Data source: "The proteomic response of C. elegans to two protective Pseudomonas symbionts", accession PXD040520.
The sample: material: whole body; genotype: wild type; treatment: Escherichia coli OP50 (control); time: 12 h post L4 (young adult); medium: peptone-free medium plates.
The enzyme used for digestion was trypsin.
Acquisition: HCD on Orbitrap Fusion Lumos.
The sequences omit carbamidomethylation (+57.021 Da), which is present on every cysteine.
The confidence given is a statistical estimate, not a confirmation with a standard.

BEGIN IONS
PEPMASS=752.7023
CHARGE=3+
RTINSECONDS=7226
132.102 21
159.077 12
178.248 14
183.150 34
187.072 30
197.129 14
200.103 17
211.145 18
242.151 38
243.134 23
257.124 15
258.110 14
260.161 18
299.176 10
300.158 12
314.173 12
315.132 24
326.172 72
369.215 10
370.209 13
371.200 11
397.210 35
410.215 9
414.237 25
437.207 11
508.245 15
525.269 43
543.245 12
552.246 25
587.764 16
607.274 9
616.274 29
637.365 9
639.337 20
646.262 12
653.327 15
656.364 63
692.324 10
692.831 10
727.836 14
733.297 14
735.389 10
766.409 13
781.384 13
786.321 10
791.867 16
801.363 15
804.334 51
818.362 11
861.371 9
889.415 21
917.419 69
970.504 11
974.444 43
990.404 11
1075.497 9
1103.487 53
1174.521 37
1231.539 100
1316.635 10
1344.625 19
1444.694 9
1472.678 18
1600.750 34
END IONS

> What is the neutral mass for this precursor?
2255.085 Da, the result of (m/z minus 1.00728) times 3.

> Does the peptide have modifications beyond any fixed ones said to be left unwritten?
Negative.

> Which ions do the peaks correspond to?
* 132.10 = y1
* 159.08 = int SA
* 183.15 = int PI-CO
* 187.07 = int GE
* 200.10 = int AQ
* 211.15 = int PI
* 242.15 = y2-H2O
* 243.13 = y2-NH3
* 257.12 = int GAQ
* 258.11 = int GEA
* 260.16 = y2
* 300.16 = int LGE
* 314.17 = y3-NH3
* 315.13 = int DAQ
* 326.17 = int PID
* 370.21 = int LGAQ
* 397.21 = int PIDA
* 525.27 = int PIDAQ
* 543.25 = b10-H2O++
* 552.25 = b10++
* 587.76 = b11++
* 607.27 = b12-H2O++
* 616.27 = b12++
* 639.34 = y6-NH3
* 646.26 = b5
* 656.36 = y6
* 692.32 = b14-H2O++
* 692.83 = b14-H2O++ iso1
* 727.84 = b15-H2O++
* 733.30 = b6
* 766.41 = y7-H2O
* 786.32 = b7-H2O
* 791.87 = b16-H2O++
* 804.33 = b7
* 917.42 = b8
* 974.44 = b9
* 1103.49 = b10
* 1174.52 = b11
* 1231.54 = b12
* 1316.64 = a13
* 1344.63 = b13
* 1444.69 = a15
* 1472.68 = b15
* 1600.75 = b16

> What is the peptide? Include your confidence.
{"VDRCDSALGEAGLGAQPIDAQI": "99%"}

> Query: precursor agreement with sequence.
Theory gives m/z 752.7023; the error is then -0.1 ppm.

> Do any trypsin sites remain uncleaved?
Missed cleavage count: 1; located after R3.